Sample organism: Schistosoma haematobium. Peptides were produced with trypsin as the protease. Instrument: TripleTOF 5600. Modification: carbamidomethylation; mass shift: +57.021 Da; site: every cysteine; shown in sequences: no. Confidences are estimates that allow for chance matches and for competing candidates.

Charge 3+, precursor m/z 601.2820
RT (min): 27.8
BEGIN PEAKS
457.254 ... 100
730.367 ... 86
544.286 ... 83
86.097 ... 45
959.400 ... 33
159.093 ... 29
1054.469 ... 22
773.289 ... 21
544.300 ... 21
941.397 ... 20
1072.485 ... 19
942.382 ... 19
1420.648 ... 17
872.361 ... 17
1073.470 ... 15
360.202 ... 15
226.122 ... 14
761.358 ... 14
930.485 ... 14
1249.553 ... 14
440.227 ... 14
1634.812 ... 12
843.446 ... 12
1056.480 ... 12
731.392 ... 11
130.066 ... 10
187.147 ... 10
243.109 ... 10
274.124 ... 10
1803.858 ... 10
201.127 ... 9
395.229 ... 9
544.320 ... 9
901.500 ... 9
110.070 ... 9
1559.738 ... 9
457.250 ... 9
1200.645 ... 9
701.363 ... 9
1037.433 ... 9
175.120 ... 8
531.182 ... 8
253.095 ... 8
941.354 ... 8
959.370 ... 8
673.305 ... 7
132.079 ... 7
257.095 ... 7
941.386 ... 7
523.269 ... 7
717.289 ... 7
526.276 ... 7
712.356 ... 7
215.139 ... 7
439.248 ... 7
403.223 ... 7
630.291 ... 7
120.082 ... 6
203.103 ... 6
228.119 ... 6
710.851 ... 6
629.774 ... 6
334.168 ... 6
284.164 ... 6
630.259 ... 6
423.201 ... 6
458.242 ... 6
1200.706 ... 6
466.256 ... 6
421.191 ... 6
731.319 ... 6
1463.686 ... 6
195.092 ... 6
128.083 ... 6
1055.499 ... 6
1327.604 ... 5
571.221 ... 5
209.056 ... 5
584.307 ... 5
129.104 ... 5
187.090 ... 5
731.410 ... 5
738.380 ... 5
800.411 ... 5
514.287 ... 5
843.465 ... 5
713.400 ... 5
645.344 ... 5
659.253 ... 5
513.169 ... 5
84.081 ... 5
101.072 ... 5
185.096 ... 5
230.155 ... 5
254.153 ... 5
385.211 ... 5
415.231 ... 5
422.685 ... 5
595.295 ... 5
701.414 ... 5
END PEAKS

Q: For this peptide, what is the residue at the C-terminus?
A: Residue: arginine (R).

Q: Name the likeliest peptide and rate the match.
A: NQYDHDVSIWSPQGR (confidence 0.99)

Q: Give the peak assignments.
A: y6 730.37 | y5 544.29 | imm. L/I 86.10 | b8 959.40 | imm. W 159.09 | b9-H2O 1054.47 | b6 773.29 | b9 1072.49 | b8-NH3 942.38 | b7 872.36 | y3 360.20 | internal-PQ 226.12 | y8 930.49 | y4-NH3 440.23 | y7 843.45 | b2 243.11 | imm. H 110.07 | y13 1559.74 | y4 457.25 | y1 175.12 | internal-DH 253.10 | b11^2 673.31 | b8-H2O 941.39 | y5-H2O 526.28 | y6-H2O 712.36 | b10^2 629.77 | b11-H2O 1327.60 | imm. Q 101.07

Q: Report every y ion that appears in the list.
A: y1, y3, y4, y5, y6, y7, y8 and y13.